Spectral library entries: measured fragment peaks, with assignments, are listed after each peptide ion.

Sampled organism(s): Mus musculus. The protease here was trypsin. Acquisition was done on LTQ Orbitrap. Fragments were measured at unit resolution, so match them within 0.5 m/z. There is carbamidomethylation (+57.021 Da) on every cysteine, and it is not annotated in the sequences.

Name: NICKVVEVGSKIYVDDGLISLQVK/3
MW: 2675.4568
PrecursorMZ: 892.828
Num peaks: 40
574.44 6 y_5
687.43 5 y_6
691.38 10
817.48 5
839.22 4
843.34 4 b_7
844.51 4
850.00 4
853.16 8 b_15²⁺
857.45 11 y_8
861.83 6
862.58 4
865.66 11
866.33 100
867.21 19
868.30 5
870.13 4
874.44 4
876.32 7
877.39 4
880.03 5
881.32 6
883.28 5
910.48 5 b_16²⁺
972.38 6
973.61 4
995.40 5 b_18²⁺
1031.88 6
1052.17 6 b_19²⁺
1052.94 6
1081.21 5 y_20²⁺
1086.65 4
1087.55 7 y_10
1088.43 8
1095.60 5 b_20²⁺
1186.57 4 y_11
1216.44 4
1225.12 4 y_22²⁺
1266.67 4
1349.73 9 y_12
ID confidence: almost certain, 99%